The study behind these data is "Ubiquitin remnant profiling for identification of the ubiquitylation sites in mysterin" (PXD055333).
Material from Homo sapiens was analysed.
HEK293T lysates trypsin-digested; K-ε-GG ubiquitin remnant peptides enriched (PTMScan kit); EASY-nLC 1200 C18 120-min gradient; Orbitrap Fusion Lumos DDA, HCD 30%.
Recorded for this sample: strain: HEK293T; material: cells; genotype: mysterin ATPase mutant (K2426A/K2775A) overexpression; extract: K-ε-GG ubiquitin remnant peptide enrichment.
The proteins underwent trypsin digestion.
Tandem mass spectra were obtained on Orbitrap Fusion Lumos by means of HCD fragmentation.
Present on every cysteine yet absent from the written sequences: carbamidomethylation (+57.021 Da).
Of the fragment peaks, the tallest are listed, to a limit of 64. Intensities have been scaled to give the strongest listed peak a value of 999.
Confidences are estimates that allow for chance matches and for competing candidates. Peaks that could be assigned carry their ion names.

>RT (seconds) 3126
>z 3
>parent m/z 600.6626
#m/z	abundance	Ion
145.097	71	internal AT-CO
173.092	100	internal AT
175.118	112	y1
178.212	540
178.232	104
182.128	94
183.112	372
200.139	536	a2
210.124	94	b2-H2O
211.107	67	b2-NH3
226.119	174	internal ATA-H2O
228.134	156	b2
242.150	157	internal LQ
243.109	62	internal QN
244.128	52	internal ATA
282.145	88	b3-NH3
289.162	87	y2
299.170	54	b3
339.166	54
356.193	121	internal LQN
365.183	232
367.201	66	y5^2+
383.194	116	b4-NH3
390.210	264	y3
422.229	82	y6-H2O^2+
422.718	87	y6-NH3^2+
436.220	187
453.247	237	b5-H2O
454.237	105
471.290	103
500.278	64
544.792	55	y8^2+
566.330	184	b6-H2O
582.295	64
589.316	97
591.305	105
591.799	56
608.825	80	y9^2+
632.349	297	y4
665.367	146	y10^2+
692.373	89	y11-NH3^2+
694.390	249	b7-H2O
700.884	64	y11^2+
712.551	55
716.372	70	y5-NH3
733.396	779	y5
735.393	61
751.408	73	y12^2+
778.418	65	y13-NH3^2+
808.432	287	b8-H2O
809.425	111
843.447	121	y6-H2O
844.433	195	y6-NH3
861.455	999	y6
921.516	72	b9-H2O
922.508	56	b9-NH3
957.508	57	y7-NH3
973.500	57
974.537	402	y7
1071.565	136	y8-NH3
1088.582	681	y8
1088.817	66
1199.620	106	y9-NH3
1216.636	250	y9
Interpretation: QVATALQNLQTK(gg)TNR
Assignment confidence: very high, 99%
Modified residues: a diglycine remnant of ubiquitin on K12
Precursor mass error: +0.6 ppm
Matched intensity: 77%
Backbone bonds with an ion: 13 of 14
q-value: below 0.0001
Organism: Homo sapiens